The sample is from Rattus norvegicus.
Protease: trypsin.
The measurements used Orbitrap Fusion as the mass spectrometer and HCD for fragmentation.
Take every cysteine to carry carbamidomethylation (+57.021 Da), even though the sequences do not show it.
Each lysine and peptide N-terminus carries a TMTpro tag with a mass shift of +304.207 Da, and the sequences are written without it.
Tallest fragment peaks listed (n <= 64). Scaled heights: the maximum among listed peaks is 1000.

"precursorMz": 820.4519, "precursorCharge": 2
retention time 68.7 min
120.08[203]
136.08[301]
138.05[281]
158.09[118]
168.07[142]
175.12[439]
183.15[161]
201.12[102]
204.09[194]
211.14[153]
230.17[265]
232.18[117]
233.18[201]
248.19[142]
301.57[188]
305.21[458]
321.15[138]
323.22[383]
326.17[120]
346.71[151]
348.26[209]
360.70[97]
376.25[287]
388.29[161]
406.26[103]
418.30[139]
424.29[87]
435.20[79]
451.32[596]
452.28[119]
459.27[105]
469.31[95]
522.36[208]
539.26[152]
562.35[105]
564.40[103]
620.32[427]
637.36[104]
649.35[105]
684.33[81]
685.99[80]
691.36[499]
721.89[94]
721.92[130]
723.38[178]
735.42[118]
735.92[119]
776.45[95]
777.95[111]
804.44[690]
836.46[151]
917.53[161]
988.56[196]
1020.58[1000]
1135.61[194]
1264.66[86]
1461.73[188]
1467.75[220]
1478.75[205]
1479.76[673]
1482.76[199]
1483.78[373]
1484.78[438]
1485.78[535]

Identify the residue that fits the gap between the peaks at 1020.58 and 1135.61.
The gap comes to 115.03. The residue that fits is aspartate (D), residue mass 115.03.

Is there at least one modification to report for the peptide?
None to report.

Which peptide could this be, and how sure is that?
AEDAIIALSNYR [secure]

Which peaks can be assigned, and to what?
immonium Y at 136.08, y1-NH3 at 158.09, y1 at 175.12, whole tag at 305.21, y2-NH3 at 321.15, a1 at 348.26, b1 at 376.25, y3-NH3 at 435.20, y4 at 539.26, b3 at 620.32, b4 at 691.36, y6 at 723.38, a5 at 776.45, b5 at 804.44, y7 at 836.46, b6 at 917.53, b7 at 988.56, y9 at 1020.58, y10 at 1135.61, y11 at 1264.66

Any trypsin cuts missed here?
No.

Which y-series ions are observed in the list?
y1, y4, y6, y7, y9, y10 and y11.